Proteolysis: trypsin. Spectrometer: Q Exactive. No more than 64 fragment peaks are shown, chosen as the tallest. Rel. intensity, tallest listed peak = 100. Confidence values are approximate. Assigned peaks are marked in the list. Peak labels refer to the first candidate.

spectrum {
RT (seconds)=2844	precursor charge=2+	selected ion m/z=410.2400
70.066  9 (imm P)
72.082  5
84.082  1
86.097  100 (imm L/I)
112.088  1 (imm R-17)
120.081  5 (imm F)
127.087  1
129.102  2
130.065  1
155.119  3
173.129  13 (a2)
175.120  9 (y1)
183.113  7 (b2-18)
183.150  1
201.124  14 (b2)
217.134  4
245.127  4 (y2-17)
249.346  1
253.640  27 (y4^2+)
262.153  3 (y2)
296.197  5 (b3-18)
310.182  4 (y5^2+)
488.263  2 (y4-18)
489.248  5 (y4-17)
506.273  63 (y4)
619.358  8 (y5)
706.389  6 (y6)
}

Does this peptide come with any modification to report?
Modifications to report: none.

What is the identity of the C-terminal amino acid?
Arginine, symbol R.

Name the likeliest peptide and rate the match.
LSLPFSR
Conf.: almost certain